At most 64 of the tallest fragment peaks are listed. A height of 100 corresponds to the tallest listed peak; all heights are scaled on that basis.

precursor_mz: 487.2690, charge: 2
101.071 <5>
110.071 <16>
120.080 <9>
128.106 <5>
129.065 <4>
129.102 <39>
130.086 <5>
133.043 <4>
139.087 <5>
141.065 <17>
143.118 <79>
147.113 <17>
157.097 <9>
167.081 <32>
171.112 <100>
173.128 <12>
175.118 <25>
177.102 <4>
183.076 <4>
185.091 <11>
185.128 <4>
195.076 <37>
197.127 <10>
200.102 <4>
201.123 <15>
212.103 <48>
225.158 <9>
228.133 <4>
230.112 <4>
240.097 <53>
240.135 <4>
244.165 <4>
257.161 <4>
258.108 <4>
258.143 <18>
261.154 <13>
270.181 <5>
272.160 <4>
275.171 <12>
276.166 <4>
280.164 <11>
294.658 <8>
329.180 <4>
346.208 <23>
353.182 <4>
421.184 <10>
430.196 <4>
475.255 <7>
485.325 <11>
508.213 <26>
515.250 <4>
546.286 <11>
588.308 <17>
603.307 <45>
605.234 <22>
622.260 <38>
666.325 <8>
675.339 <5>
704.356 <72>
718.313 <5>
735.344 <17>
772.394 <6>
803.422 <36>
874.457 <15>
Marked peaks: 147.113 is y1; 275.171 is y2; 346.208 is y3; 475.255 is y4; 546.286 is y5; 603.307 is y6; 704.356 is y7; 803.422 is y8; 874.457 is y9; 171.112 is b2; 270.181 is b3; 129.102 is y1-H2O; 130.086 is y1-NH3; 257.161 is y2-H2O; 258.143 is y2-NH3; 329.180 is y3-NH3; 143.118 is a2; 129.065 is internal GA; 173.128 is internal VT-CO; 200.102 is internal AQ; 201.123 is internal VT; 212.103 is internal TGA-H2O; 230.112 is internal TGA; 240.097 is internal GAE-H2O; 258.108 is internal GAE; 272.160 is internal AVT; 101.071 is imm(Q)
Assignment: VAVTGAEAQK (high)
PTMs: none
Theoretical neutral mass: 972.5240 Da
Precursor mass error: -0.6 ppm
Explained intensity: 60%
From protein: Alanine--tRNA ligase, cytoplasmic (AARS1, P49588)
Residues: 753-762
Organism: Homo sapiens
Precursor neutral mass: 972.523 Da
Order not shown by the fragments: none

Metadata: Organism of origin: Homo sapiens. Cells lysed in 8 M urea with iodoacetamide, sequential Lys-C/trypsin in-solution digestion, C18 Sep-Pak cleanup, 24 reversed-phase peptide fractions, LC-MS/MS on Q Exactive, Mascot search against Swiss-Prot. Recorded for this sample: run type: fraction series; strain: MHCC97H; material: cells; health: hepatocellular carcinoma; method: Q Exactive, data-dependent LC-MS/MS. Fragmentation technique: HCD.